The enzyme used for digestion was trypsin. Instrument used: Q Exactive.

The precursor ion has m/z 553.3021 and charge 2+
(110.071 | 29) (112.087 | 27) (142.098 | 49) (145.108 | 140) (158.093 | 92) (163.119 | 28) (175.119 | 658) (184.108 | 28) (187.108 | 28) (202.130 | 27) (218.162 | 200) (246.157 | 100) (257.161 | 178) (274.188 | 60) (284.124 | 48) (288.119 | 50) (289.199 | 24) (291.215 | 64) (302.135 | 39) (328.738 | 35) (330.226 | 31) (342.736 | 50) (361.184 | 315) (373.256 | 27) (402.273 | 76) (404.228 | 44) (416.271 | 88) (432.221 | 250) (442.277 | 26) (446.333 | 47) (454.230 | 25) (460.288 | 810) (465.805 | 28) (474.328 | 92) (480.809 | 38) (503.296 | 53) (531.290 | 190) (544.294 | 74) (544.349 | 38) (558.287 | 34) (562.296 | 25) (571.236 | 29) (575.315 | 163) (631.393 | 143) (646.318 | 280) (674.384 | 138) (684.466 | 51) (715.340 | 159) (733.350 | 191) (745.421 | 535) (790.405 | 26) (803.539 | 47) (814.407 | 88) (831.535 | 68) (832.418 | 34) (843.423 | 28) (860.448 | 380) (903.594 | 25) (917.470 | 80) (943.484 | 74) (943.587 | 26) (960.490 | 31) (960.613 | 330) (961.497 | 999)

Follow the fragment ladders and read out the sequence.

The precursor, m/z 553.3021 with charge state 2+, has neutral mass 1104.590 Da.

y series read C-terminus first; origin at water plus a proton (19.018):
y1 175.119: +156.101 = R
y2 274.188: +99.069 = V
y3 373.256: +99.068 = V
y4 460.288: +87.032 = S
y5 575.315: +115.027 = D
y6 674.384: +99.069 = V
y7 745.421: +71.037 = A
y8 860.448: +115.027 = D
Gap from the last y ion to MH+: 245.15 = T with the terminal +144.10

b series, reading in from the N-terminus, initial value a proton (1.007):
b1 246.157: +245.150 = T with the terminal +144.10
b2 361.184: +115.027 = D
b3 432.221: +71.037 = A
b4 531.290: +99.069 = V
b5 646.318: +115.028 = D
b6 733.350: +87.032 = S
b7 832.418: +99.068 = V
What is left from the last b ion to MH+ less water: 255.17 = a gap that may be R + V (this step gives no order)

Record: peptide [iTRAQ4plex]-TDAVDSVVR, matched; mass 1104.590 Da, calculated.

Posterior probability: 99%
Assignments:
175.119,y1+
274.188,y2+
373.256,y3+
460.288,y4+
575.315,y5+
674.384,y6+
745.421,y7+
860.448,y8+
246.157,b1+
361.184,b2+
432.221,b3+
531.290,b4+
646.318,b5+
733.350,b6+
832.418,b7+
158.093,y1-NH3+
257.161,y2-NH3+
442.277,y4-H2O+
558.287,y5-NH3+
843.423,y8-NH3+
715.340,b6-H2O+
814.407,b7-H2O+
218.162,a1+
404.228,a3+
503.296,a4+
544.294,prec-H2O++
187.108,int SV
284.124,int VDS-H2O
302.135,int VDS
112.087,R-NH3 immonium
145.108,cleaved tag